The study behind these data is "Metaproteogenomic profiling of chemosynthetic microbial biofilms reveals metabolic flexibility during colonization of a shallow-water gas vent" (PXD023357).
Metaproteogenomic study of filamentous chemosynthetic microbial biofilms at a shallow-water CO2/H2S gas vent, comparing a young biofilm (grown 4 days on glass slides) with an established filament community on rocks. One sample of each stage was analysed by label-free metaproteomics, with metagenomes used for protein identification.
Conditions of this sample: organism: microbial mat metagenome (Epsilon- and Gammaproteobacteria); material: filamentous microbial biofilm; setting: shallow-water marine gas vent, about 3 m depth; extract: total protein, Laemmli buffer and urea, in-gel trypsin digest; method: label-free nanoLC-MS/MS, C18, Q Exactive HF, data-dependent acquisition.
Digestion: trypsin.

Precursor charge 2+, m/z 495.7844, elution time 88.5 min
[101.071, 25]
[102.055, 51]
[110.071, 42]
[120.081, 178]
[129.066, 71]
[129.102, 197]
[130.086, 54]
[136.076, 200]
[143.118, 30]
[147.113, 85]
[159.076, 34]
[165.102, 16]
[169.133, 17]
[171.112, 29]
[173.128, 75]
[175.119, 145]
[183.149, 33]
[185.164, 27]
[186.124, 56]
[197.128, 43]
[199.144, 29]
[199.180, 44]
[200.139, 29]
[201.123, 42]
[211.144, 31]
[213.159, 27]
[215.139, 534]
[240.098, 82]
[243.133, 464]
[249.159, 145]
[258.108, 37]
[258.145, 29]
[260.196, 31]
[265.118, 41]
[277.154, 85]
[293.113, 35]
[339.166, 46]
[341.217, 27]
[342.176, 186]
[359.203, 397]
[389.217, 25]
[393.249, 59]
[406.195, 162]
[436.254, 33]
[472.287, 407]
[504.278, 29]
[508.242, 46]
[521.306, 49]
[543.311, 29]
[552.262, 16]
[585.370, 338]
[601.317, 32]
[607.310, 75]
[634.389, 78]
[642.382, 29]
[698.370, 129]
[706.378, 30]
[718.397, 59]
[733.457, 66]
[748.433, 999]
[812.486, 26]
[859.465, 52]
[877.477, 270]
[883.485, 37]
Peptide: LEYIIPSR
Probability correct: 0.50
Other possibilities: LEYLIPSR (0.50)
Neutral mass: 989.554 Da
What each peak is under the best match: 102.06: Imm-E | 136.08: Imm-Y | 175.12: y1 | 183.15: int(IP-28) | 211.14: int(IP) | 215.14: a2 | 243.13: b2 | 249.16: int(YI-28) | 265.12: int(EY-28) | 277.15: int(YI) | 293.11: int(EY) | 342.18: y3-17 | 359.20: y3 | 406.20: b3 | 472.29: y4 | 585.37: y5 | 748.43: y6 | 859.47: y7-18 | 877.48: y7